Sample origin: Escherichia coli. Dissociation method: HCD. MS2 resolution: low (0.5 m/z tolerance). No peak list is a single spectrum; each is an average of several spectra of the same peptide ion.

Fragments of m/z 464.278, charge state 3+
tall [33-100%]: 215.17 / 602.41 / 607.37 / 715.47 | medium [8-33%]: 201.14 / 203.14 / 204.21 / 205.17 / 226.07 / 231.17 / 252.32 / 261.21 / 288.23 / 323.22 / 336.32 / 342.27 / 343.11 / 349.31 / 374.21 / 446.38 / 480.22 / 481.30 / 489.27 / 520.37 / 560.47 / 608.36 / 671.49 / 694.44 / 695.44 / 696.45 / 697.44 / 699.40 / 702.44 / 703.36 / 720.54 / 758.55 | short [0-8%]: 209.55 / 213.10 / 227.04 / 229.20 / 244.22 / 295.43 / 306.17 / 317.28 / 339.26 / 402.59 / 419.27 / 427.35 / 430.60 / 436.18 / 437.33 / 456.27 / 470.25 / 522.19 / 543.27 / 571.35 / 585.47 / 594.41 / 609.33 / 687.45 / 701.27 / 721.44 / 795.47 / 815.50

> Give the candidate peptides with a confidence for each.
1) KL(+6)TPPQISTLMR - 0.99

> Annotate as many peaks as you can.
306.17 is y2; 419.27 is y3; 520.37 is y4; 607.37 is y5; 720.54 is y6; 349.31 is b3; 446.38 is b4; 671.49 is b6; 336.32 is b6++; 288.23 is y2-H2O; 231.17 is b2-NH3; 608.36 is y5 iso1; 721.44 is y6 iso1

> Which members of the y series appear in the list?
y2, y3, y4, y5 and y6.

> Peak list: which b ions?
b3, b4 and b6.

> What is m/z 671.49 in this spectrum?
m/z 671.49 corresponds to b6, i.e. the first 6 residues (KLTPPQ), charge 1+.